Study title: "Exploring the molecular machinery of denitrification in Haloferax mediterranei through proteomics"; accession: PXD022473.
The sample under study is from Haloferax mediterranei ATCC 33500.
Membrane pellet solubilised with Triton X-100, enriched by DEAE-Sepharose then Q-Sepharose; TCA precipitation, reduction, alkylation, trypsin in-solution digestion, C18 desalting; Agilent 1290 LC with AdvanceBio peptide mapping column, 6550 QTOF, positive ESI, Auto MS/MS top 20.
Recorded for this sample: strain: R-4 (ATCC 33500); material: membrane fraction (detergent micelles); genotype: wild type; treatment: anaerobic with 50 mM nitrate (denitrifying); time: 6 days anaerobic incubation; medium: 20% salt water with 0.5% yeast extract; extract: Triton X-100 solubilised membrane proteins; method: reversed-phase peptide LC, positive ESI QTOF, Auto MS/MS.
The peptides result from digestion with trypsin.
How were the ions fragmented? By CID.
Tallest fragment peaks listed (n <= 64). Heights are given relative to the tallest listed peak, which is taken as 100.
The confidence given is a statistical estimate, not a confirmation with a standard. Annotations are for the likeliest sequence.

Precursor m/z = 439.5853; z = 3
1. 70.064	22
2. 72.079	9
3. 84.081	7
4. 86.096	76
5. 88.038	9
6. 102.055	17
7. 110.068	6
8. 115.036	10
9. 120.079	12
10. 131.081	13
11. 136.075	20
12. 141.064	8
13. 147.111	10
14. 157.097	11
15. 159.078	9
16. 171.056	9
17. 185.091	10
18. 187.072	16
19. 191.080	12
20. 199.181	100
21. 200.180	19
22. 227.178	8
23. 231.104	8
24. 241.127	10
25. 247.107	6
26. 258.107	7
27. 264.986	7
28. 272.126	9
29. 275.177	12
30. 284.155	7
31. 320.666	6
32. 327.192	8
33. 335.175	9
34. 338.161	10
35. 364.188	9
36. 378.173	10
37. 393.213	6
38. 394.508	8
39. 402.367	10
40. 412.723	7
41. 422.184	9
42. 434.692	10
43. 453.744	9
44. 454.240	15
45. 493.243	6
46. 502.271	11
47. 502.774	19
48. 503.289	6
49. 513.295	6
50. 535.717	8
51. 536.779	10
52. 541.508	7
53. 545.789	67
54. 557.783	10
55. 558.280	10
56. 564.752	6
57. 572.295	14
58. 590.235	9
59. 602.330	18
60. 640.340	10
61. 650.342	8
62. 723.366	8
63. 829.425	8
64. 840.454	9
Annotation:
- 147.111: y(1)
- 453.744: y(8)^2+
- 502.271: y(9)^2+
- 545.789: y(10)^2+
- 602.330: y(11)^2+
- 227.178: b(2)
- 536.779: y(10)-H2O^2+
- 199.181: a(2)
- 131.081: int(SA-CO)
- 157.097: int(SP-CO)
- 159.078: int(SA)
- 185.091: int(SP)
- 272.126: int(SPS)
- 70.064: Imm-P
- 72.079: Imm-V
- 84.081: Imm-K-NH3
- 86.096: Imm-L/I
Hits:
* LISPSAVHHIDK	probable
Elemental formula: C59H97N17O17 | Theoretical neutral mass: 1315.7248 Da | Error: +7.0 ppm | Backbone bonds with an ion: 5 of 11 | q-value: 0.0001 | Residues the ladder does not order: S5-D11